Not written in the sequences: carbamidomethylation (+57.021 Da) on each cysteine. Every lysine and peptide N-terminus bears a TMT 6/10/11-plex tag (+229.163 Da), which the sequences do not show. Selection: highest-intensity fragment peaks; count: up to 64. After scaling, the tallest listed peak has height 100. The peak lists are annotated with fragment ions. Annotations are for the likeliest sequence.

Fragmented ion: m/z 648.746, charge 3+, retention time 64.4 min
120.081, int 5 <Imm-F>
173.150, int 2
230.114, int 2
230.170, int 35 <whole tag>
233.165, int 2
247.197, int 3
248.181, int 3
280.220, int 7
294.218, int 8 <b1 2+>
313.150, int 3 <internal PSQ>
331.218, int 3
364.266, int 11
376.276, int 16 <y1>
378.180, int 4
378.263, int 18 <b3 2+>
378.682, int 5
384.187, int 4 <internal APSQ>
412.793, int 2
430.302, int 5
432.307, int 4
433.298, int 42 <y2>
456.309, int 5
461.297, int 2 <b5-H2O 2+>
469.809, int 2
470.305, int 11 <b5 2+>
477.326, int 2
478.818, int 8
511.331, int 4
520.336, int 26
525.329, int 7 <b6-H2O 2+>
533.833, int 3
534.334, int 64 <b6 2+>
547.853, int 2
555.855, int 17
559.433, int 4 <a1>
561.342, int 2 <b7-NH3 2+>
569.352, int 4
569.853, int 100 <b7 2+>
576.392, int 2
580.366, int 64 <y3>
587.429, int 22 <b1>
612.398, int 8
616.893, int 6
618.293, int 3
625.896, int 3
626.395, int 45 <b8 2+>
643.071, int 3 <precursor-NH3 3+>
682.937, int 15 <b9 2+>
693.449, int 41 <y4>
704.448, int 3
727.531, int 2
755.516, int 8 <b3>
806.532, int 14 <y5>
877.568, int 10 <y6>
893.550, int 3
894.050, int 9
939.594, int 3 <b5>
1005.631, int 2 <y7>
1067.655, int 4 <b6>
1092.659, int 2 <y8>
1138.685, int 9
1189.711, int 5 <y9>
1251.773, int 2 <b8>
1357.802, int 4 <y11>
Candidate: KPAPSQALLFGK
Confidence: 99%
Competing matches: none in contention
Modifications: only the fixed ones
Chemical formula: C83[13C]12H157N18[15N]3O21
Theoretical neutral mass: 1943.2177 Da
Matched intensity: 76%
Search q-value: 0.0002
Order taken from the database: P2-A3

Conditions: Species in the dataset: Homo sapiens and Mus musculus. Recorded for this sample: method: TMT isobaric labelling, high pH reversed-phase fractionation, nanoLC-MS/MS DDA; fraction: fraction 7. The enzyme used for digestion was trypsin. Fragmentation | HCD.